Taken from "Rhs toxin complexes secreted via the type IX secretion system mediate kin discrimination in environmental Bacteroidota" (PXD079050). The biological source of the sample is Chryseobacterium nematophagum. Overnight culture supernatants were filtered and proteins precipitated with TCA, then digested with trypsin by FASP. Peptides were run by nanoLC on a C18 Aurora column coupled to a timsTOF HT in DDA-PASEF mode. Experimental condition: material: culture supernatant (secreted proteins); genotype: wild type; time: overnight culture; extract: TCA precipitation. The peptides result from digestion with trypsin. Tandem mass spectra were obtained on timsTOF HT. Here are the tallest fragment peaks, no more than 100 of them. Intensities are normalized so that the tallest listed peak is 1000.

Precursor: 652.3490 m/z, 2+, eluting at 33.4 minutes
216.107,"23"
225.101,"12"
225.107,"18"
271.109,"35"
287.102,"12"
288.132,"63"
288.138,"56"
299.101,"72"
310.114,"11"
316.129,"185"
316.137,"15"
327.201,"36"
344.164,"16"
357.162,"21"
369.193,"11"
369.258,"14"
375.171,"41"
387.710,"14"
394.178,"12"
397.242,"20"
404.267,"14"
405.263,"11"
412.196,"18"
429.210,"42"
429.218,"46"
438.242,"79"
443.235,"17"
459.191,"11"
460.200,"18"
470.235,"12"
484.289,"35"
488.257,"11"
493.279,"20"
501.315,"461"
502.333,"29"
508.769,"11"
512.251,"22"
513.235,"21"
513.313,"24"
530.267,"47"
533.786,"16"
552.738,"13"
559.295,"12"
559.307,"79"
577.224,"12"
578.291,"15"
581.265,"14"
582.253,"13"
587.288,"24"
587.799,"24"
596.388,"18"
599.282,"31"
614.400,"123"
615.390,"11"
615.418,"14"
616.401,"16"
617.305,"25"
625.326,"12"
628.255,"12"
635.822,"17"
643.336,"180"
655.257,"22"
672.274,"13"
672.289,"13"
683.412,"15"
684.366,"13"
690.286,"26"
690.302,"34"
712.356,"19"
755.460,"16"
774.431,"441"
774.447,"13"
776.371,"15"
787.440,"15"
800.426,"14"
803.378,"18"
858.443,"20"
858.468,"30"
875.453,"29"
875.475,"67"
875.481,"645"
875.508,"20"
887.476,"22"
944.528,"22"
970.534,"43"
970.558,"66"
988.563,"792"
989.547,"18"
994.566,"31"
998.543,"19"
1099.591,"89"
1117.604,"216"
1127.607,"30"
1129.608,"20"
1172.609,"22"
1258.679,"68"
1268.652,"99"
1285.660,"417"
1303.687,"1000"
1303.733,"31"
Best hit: WELTC[+57.0215]IPTKR 99%
PTMs: carbamidomethylation on C5 | Share of listed intensity explained: 61% | Cleavages seen: 7 of 9 | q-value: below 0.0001 | Precursor neutral mass: 1302.683 Da
Assigned peaks:
* 1303.687 = prec
* 988.563 = y8
* 501.315 = y4
* 774.431 = y6
* 1117.604 = y9
* 316.129 = b2
* 643.336 = prec-H2O^2
* 614.400 = y5
* 1099.591 = y9-H2O
* 559.307 = y9^2
* 438.242 = y7^2
* 875.475 = y7
* 970.558 = y8-H2O
* 288.132 = a2
* 530.267 = b4
* 429.210 = b3
* 375.171 = int(LTC[+57.0215])
* 327.201 = int(PTK)
* 484.289 = y4-NH3
* 690.286 = b5
* 512.251 = b4-H2O
* 357.162 = int(LTC[+57.0215]-H2O)
* 858.443 = y7-NH3
* 596.388 = y5-H2O
* 803.378 = b6
* 404.267 = y3
* 488.257 = int(LTC[+57.0215]I)